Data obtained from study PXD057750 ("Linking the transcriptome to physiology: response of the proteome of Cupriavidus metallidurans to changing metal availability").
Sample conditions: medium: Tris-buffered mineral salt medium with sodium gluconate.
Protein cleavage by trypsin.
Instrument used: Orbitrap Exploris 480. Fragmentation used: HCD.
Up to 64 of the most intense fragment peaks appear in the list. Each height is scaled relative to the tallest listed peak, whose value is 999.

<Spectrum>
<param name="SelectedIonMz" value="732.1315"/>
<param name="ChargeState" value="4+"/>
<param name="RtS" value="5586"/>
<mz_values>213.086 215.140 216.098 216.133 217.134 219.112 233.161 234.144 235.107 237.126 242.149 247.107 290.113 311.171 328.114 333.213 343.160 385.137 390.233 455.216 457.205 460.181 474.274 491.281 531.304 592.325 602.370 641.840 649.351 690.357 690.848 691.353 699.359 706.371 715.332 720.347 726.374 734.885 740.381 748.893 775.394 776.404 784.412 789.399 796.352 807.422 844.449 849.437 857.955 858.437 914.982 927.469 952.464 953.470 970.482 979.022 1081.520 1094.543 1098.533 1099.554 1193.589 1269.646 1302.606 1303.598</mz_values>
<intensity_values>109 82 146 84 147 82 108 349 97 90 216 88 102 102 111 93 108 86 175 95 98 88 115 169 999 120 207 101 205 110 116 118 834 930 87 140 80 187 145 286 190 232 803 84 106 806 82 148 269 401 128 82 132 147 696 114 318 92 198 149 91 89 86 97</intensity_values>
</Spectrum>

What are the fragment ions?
{"y2": 234.14, "y3": 333.21, "y4": 390.23, "y5": 491.28, "y6": 592.33, "y7": 649.35, "y8": 706.37, "y9": 807.42, "y10": 970.48, "y11": 1098.53, "b4": 474.27, "b5": 602.37, "b12 2+": 641.84, "b13 2+": 699.36, "b14 2+": 748.89, "b15 2+": 784.41, "b16 2+": 857.96, "y2-H2O": 216.13, "y9-H2O": 789.40, "y10-H2O": 952.46, "y10-NH3": 953.47, "y11-NH3": 1081.52, "b13-H2O 2+": 690.36, "b13-NH3 2+": 690.85, "b14-NH3 2+": 740.38, "b15-H2O 2+": 775.39, "b16-NH3 2+": 849.44, "internal PD": 213.09, "internal TL": 215.14, "internal NT": 216.10, "internal AF": 219.11, "internal LQ": 242.15, "internal PVN": 311.17, "internal PDD": 328.11, "internal GPDD": 385.14, "b13-NH3 2+ M+1": 691.35}

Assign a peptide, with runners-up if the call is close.
KMTLKPVNTGPDDVAFLQYTGGTTGVSK
Est. probability: 99%